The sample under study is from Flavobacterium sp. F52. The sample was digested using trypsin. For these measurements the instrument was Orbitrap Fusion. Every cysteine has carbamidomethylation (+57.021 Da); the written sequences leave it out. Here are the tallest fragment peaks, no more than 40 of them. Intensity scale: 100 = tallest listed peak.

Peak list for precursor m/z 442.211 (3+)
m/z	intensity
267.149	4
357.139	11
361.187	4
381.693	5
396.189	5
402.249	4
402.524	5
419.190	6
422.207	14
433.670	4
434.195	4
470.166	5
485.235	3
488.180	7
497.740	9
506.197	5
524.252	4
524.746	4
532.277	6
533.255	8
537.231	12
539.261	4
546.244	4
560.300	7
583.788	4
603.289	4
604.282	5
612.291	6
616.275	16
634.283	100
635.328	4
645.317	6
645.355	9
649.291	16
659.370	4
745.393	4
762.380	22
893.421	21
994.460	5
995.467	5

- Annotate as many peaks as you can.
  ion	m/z
PDGS internal	357.139
TMK internal	361.187
y7^2+	381.693
y4	422.207
PDGSM internal	488.180
y9^2+	497.740
y10-NH3^2+	524.746
y10^2+	533.255
y5	537.231
y11^2+	583.788
y12-H2O^2+	603.289
y12^2+	612.291
y6-H2O	616.275
y6	634.283
y7	762.380
y8	893.421
y9	994.460
y9 M+1	995.467

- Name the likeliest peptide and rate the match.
  TGTATMKPDGSMK
Match confidence: 0.99
Could also be: none found